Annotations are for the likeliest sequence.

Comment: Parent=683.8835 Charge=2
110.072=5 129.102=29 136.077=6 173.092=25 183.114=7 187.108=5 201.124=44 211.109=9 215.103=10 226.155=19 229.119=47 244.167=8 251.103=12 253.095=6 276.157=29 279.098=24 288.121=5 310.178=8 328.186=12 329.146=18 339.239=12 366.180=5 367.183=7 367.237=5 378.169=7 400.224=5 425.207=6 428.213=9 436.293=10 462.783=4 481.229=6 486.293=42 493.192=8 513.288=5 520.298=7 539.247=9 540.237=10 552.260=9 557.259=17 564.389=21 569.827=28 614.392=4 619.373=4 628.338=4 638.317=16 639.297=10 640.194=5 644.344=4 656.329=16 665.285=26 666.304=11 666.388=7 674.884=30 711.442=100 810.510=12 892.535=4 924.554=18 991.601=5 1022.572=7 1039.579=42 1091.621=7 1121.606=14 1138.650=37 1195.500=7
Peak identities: y2+ (276.157), y4+ (486.293), y5+ (614.392), y6+ (711.442), y7+ (810.510), y8+ (924.554), y8++ (462.783), y9+ (1039.579), y9++ (520.298), y10+ (1138.650), y10++ (569.827), y11++ (619.373), b2+ (229.119), b3+ (328.186), b5+ (557.259), b6+ (656.329), b10+ (1091.621), y9-NH3+ (1022.572), y10-NH3+ (1121.606), b2-H2O+ (211.109), b3-H2O+ (310.178), b4-H2O+ (425.207), b5-H2O+ (539.247), b5-NH3+ (540.237), b6-H2O+ (638.317), b6-NH3+ (639.297), a2+ (201.124), precursor-H2O++ (674.884), internal VD-CO (187.108), internal VD (215.103), internal PK (226.155), internal VDN (329.146), internal KPI (339.239), internal VVDN (428.213), internal PKPI (436.293), internal PKPIK (564.389)
Potential peptides:
#1 EVVDNVPKPIKE	99%
Monoisotopic mass: 1365.7504 Da
Mass error: +1.5 ppm
Measured neutral mass: 1365.752 Da

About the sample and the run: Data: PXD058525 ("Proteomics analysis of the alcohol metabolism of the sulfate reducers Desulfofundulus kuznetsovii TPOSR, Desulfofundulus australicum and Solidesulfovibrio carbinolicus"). Sample conditions: organism: Desulfofundulus kuznetsovii; strain: TPOSR; material: cells; genotype: wild type; treatment: electron donor: butanol; dose: 5 mM; medium: sulfate basal medium with cobalt and vitamin B12; time: mid-exponential phase; setting: 55 °C. Digestion: trypsin. Fragment spectra were generated by HCD and measured on Orbitrap Exploris 480.